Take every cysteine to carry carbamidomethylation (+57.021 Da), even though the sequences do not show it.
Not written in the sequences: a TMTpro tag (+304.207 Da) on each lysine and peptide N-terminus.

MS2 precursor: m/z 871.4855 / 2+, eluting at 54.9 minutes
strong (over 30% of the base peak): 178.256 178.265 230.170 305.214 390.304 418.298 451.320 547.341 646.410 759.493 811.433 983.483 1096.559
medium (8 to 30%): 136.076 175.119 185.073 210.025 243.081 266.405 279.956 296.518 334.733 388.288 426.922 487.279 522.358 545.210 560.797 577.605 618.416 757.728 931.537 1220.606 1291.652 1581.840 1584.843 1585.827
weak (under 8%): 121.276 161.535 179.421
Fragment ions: 305.214 is intact tag, 390.304 is a1, 418.298 is b1, 451.320 is y1, 522.358 is y2, 547.341 is b2, 618.416 is a3, 646.410 is b3, 759.493 is b4, 811.433 is y4, 931.537 is b6, 983.483 is y6, 1096.559 is y7, 1220.606 is b8, 1291.652 is b9
Best candidate: IEVIGDCEAK
P(correct): 0.99
Competing matches: none in contention
Chemical formula: C63[13C]14H130N14[15N]4O24S | Monoisotopic mass: 1740.9577 Da | Matched intensity: 55% | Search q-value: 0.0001 | Organism: Mus musculus | Measured neutral mass: 1740.956 Da

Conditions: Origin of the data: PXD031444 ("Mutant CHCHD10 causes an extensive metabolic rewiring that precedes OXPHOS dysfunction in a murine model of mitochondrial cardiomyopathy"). Species: Mus musculus. Experimental condition: material: heart. For digestion, trypsin was used. Instrument: Orbitrap Fusion Lumos, HCD.